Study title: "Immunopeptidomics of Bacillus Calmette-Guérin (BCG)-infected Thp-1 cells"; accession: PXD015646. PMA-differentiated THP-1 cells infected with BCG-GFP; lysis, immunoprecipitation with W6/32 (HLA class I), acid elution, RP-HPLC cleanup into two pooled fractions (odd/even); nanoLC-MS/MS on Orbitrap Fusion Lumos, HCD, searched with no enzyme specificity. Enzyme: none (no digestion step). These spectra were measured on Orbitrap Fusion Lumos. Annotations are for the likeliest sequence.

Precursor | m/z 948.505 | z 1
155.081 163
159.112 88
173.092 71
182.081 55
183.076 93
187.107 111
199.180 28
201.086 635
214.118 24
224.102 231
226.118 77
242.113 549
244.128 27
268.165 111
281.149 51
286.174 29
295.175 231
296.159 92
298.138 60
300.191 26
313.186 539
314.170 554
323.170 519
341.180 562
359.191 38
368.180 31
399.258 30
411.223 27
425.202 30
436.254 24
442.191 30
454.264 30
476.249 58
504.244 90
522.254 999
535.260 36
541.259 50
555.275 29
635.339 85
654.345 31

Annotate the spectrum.
ion	m/z
y1	182.081
y2	281.149
y3	368.180
y4	425.202
y5	522.254
y6	635.339
b2	201.086
b3	314.170
y5-H2O	504.244
a2	173.092
a3	286.174
internal-PG	155.081
internal-SV-CO	159.112
internal-SV	187.107
internal-PGS-H2O	224.102
internal-GSV-H2O	226.118
internal-PGS	242.113
internal-GSV	244.128
internal-IPG	268.165
internal-PGSV	341.180

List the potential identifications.
EAIIPGSVY
Probability: 0.99

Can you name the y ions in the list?
y1, y2, y3, y4, y5 and y6.

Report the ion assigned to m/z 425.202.
The peak at m/z 425.202 comes from y4, that is, the last 4 residues (GSVY), charge 1+.

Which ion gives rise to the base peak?
For m/z 522.254, the assignment is y5: the last 5 residues (PGSVY), charge 1+.